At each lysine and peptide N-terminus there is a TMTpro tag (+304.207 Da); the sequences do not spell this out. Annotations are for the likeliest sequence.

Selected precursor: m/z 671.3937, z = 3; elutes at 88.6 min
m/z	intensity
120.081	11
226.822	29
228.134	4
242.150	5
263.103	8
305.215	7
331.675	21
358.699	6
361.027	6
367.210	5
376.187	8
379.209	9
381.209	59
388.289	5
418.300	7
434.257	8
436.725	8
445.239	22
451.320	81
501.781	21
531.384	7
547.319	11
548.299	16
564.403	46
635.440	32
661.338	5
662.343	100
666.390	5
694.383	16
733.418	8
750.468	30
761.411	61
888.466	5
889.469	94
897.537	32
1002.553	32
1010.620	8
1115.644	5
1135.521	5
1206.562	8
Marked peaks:
451.320 y1
564.403 y2
635.440 y3
750.468 y4
897.537 y5
1010.620 y6
434.257 b1
548.299 b2
662.343 b3
761.411 b4
889.469 b5
1002.553 b6
1115.644 b7
733.418 a4
228.134 internal-VQ
242.150 internal-QI
263.103 internal-FD
376.187 internal-IFD
120.081 imm(F)
305.215 cleaved tag
Suggested sequence: ENNVQIIFDALK [99%]
Mods: only the fixed ones; Formula: C79[13C]14H152N18[15N]4O26; Calculated mass: 2011.1599 Da; Error: -0.3 ppm; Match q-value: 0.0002; Protein: Lipoate-protein ligase A (lplA, P60809); Protein positions: 99-110; Protein's organism: Bdellovibrio bacteriovorus; Residues whose order the peaks leave open: none

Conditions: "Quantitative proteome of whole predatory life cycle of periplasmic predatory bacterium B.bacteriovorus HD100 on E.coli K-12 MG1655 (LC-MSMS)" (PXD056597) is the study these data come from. Sample origin: Bdellovibrio bacteriovorus HD100. Experimental condition: strain: HD100 and K-12 MG1655; material: cell pellet; genotype: wild type; medium: Ca/HEPES buffer. The proteins had been digested by trypsin. Data were collected on Orbitrap Fusion Lumos.